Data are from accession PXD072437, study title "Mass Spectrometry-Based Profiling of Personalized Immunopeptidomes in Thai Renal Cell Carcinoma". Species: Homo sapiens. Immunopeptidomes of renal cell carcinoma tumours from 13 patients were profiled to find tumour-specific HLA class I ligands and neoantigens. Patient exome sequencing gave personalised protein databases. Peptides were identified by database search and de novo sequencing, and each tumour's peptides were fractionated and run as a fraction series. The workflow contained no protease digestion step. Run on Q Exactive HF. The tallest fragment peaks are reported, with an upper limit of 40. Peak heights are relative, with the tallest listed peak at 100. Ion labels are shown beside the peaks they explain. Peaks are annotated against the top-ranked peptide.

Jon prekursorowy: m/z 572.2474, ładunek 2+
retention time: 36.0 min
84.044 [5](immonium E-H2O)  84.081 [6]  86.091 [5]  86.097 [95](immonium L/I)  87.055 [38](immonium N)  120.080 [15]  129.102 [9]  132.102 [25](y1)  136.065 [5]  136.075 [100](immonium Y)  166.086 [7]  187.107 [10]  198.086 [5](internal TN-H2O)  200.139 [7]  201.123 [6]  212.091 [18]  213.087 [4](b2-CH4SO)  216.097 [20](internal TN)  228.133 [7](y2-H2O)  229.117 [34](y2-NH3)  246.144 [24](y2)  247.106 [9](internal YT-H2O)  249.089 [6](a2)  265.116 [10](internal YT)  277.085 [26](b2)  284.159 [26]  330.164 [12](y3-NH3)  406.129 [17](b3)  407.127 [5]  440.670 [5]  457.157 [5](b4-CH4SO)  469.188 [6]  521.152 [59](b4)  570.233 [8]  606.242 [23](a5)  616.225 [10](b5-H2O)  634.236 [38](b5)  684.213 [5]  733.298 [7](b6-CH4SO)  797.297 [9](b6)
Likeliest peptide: M[Oxidation]EEDIYTNL
Confidence: almost certain, 99%
Not ruled out: none found
Elemental formula: C48H74N10O20S
Monoisotopic mass: 1142.4802 Da
Backbone bonds with an ion: 7 of 8
Source protein: Nesprin-2 (SYNE2, Q8WXH0)
Protein's organism: Homo sapiens
Measured neutral mass: 1142.480 Da
Order taken from the database: M1-E2